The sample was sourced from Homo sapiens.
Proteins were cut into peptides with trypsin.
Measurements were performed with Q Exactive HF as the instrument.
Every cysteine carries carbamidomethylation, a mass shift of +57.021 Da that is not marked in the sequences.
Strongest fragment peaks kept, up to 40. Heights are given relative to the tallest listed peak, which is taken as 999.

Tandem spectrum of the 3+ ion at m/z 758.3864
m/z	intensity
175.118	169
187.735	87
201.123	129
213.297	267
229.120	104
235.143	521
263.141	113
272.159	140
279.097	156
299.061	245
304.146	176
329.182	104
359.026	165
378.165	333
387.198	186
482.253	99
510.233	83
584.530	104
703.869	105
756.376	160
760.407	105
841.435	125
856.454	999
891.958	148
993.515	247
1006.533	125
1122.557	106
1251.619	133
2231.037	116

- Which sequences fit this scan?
  1. VYDLTK(+42.01)FLEEHPGGEEVLR (high, 99%)

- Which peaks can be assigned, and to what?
  175.118 [y_1 +R], 856.454 [y_8], 993.515 [y_9 +H], 1122.557 [y_10 +E], 1251.619 [y_11 +E], 756.376 [y_13^2 +FL], 841.435 [y_14^2 +K(+42.01)], 891.958 [y_15^2 +T], 263.141 [b_2 +VY], 378.165 [b_3 +D], 235.143 [a_2], 201.123 [int(DL-CO)], 229.120 [int(DL)], 272.159 [int(TK(+42.01))], 279.097 [int(YD)]

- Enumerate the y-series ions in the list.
  y1, y8, y9, y10, y11, y13, y14 and y15.

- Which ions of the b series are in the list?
  b2 and b3.